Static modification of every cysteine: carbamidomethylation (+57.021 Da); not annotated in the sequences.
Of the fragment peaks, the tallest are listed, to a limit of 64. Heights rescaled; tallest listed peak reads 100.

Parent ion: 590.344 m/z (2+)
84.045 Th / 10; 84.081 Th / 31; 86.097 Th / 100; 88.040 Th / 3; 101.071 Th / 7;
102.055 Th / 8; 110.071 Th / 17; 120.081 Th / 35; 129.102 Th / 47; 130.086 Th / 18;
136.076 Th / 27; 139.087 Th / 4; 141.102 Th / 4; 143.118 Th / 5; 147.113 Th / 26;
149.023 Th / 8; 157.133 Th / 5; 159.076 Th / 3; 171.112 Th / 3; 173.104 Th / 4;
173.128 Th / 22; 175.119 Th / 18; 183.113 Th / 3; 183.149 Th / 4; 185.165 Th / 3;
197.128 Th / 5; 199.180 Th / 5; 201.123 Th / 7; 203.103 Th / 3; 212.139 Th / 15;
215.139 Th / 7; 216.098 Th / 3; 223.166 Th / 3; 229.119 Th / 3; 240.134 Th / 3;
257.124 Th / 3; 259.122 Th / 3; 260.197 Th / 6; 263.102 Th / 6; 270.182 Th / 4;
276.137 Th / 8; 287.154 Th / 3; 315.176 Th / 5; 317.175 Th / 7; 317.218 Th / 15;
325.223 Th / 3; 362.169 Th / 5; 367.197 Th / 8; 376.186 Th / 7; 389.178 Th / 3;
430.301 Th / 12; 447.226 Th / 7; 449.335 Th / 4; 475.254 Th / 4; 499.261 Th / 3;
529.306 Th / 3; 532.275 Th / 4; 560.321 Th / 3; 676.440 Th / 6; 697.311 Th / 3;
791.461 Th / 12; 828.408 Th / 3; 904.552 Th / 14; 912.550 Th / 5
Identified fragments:
86.097,imm(L/I)
129.102,y1-H2O
120.081,imm(F)
84.081,imm(K-NH3)
147.113,y1
130.086,y1-NH3
212.139,b2-CH4SO
317.218,y3
904.552,y8
791.461,y7
430.301,y4
276.137,b2
376.186,int LDF
260.197,y2
676.440,y6
362.169,int DFV
475.254,int LDFV
270.182,int VLG
88.040,imm(D)
325.223,b3-CH4SO
Proposed peptide: M(+15.99)KLDFVLGLK [very high]
Mods: oxidation on M1; Calculated monoisotopic mass: 1178.6733 Da; Intensity explained: 58%; Bonds covered: 7 of 9; Precursor neutral mass: 1178.673 Da

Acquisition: The sample material stems from Schistosoma mansoni. The sample: material: male head; time: adult, 45 days after mouse infection; sex: male. Protease for the digest: trypsin.